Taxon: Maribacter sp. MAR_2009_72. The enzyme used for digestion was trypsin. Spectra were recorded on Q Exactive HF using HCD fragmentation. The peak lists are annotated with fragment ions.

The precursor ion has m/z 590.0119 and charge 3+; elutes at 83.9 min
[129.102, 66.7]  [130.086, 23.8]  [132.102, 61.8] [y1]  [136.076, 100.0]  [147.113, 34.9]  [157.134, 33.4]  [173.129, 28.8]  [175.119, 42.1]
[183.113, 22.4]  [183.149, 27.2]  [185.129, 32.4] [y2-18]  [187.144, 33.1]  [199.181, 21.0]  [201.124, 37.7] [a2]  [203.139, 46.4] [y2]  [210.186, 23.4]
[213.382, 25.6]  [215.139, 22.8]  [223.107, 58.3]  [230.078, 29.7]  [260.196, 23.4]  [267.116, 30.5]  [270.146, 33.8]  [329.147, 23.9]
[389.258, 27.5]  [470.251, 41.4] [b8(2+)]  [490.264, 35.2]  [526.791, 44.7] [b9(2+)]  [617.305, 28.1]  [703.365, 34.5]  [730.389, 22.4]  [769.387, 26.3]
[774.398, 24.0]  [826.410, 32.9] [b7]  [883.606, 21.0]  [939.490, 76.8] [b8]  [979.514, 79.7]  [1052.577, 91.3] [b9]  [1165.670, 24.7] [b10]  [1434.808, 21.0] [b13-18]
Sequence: IDTRPDQLILSLSLAL
Confidence in the match: very likely
Modifications: none
Elemental formula: C79H138N20O25
Precursor error: -0.2 ppm
Bond coverage: 6 of 15